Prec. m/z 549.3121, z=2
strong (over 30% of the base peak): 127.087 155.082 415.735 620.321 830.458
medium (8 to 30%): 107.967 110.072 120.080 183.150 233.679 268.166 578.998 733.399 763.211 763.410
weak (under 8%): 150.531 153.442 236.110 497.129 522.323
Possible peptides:
  GPLPLSSQHR(+6.02) (85%)
  anything else (15%)
Theoretical neutral mass: 1096.6085 Da | Error: +1.1 ppm | Share of listed intensity explained: 73% | Bonds covered: 4 of 9 | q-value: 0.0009 | Species: Homo sapiens | Measured neutral mass: 1096.610 Da | Order not fixed by the main ion series: G1-P2, S6-R10
Peak annotations: 620.32 = y5; 733.40 = y6; 830.46 = y7; 415.74 = y7++; 155.08 = b2; 268.17 = b3; 127.09 = a2; 110.07 = immonium H

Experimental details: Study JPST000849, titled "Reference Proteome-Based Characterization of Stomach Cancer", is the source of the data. The sample was taken from Homo sapiens. Quantitative proteomic characterization of stomach (gastric) cancer cell lines using a SILAC-labelled reference proteome as an internal standard. Several gastric cancer cell lines (SNU-1, SNU-5, SNU-16, MKN-45, MKN-74) were analysed with replicates and peptide fractionation. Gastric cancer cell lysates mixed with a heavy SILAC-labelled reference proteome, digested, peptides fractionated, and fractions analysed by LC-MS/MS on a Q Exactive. Conditions of this sample: strain: SNU-1; material: cells; health: stomach cancer; fraction: fraction 7. Proteins were subjected to digestion with trypsin. Acquisition: HCD on Q Exactive.